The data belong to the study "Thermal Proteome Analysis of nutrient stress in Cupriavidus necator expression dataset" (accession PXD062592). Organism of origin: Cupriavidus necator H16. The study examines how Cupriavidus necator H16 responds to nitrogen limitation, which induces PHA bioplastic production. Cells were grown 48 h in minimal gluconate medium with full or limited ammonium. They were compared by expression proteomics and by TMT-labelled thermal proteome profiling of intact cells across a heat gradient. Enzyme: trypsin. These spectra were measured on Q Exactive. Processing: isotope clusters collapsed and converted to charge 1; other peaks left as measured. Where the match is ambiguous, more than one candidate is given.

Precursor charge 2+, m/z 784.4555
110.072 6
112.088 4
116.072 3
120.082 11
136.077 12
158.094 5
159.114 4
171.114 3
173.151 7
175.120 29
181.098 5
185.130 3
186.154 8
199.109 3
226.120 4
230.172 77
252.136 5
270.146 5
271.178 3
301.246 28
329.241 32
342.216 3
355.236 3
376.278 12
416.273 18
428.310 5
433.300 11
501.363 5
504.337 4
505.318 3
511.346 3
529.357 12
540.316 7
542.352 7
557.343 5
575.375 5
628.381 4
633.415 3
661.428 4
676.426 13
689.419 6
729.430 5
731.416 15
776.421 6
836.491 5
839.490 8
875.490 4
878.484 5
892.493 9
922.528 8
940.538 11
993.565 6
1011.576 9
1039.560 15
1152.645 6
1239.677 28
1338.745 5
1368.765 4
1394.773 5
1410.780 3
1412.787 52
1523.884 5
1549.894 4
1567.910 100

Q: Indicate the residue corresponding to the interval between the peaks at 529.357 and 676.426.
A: Gap of 147.069 observed, consistent with residue mass 147.068 for phenylalanine (F).

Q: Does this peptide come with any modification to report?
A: Yes, this peptide carries a TMT 6/10/11-plex tag on the N-terminus.

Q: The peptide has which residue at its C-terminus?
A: Arginine [R].

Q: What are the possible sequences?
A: [TMT6plex]-VSIFYTAPTAIR
Match confidence: secure, 99%
Other possibilities: none close

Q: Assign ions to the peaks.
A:
imm(R-NH3)	112.088
imm(F)	120.082
imm(Y)	136.077
y1-NH3	158.094
internal-PT-CO	171.114
y1	175.120
internal-PT-H2O	181.098
internal-AI	185.130
internal-PT	199.109
intact tag	230.172
internal-TAP-H2O	252.136
internal-TAP	270.146
y2-NH3	271.178
a1	301.246
b1	329.241
y3-NH3	342.216
b2	416.273
a3	501.363
b3-H2O	511.346
b3	529.357
y5-NH3	540.316
y5	557.343
y6	628.381
b4	676.426
y7	729.430
b5	839.490
y8	892.493
b6-H2O	922.528
b6	940.538
b7-H2O	993.565
b7	1011.576
y9	1039.560
y10	1152.645
y11	1239.677
prec	1567.910

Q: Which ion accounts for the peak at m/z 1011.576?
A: Ion b7 is the peak at m/z 1011.576: the first 7 residues (VSIFYTA), charge 1+.

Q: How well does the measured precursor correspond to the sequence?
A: m/z calculated: 784.4559. Resulting error: -0.5 ppm.

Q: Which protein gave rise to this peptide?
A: Acetyl-coenzyme A synthetase (acsA, P31638), residues 357 to 368; it is shared, with other genes numbering 1.

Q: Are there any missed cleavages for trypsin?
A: No missed sites.